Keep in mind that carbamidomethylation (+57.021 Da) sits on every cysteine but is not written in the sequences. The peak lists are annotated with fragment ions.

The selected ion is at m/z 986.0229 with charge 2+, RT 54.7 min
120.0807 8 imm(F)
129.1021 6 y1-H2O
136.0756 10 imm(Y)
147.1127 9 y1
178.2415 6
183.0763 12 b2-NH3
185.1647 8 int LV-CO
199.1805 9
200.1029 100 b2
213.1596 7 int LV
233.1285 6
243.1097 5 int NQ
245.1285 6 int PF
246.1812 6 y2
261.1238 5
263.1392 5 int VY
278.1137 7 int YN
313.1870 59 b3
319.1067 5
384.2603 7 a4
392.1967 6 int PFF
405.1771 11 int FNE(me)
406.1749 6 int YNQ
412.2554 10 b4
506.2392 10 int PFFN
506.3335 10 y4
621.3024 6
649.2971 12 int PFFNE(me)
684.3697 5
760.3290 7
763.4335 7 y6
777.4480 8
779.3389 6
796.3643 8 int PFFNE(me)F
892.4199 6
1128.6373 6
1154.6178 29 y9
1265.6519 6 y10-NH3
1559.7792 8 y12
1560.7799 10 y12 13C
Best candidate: AQLVYNQPFFNE(me)FLVK
Reliability: 0.85
PTMs: methylation on E12; Error: +0.5 ppm; Cleavages seen: 8 of 15; Observed mass: 1970.031 Da

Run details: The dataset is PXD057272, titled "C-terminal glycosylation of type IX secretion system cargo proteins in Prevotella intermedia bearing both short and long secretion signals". The sample originates from Prevotella intermedia ATCC 25611 = DSM 20706. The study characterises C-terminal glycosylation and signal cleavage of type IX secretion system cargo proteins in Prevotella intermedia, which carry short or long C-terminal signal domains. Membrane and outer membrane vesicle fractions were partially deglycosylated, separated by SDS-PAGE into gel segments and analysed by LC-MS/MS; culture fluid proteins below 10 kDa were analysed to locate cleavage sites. Proteolysis: trypsin. Tandem mass spectra were obtained on Orbitrap Fusion Lumos.